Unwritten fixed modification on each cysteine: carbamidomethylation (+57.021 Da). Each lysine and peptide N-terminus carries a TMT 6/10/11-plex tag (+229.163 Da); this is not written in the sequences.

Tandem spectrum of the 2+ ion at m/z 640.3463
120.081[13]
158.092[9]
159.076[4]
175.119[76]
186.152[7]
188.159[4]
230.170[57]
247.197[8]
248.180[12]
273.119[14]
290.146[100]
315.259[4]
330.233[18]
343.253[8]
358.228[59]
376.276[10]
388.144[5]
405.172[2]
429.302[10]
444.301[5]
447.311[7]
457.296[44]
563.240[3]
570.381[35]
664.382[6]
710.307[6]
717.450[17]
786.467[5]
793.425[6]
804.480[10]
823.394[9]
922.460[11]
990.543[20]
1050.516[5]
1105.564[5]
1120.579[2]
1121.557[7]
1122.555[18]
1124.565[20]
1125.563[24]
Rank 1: QVLFSADDR
Posterior probability: 99%
Calculated mass: 1278.6771 Da
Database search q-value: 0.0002
Source protein: Fructose-bisphosphate aldolase C (ALDOC, P09972)
Location: 61-69
Taxon: Homo sapiens
Stretches of unproven order: none
Identified fragments:
y1	175.119
y2	290.146
y3	405.172
y5	563.240
y6	710.307
y7	823.394
y8	922.460
b1	358.228
b2	457.296
b3	570.381
b4	717.450
b5	804.480
b7	990.543
b8	1105.564
y1-17	158.092
y2-17	273.119
y3-17	388.144
b5-18	786.467
a1	330.233
a2	429.302
internal SA	159.076
F immonium	120.081
intact tag	230.170

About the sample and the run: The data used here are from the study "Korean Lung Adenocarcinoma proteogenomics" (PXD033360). This one is from Homo sapiens. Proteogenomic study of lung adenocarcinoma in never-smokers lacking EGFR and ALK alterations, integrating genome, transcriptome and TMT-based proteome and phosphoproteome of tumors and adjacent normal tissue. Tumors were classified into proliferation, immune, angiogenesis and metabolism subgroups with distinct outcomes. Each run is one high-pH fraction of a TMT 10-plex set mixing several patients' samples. Recorded for this sample: material: lung tissue; clinical group: never-smoker lung adenocarcinoma without EGFR or ALK alteration; extract: tryptic peptides, high-pH reversed-phase fraction, global proteome; fraction: 19. Proteolysis was carried out with trypsin. These are HCD spectra acquired on Q Exactive.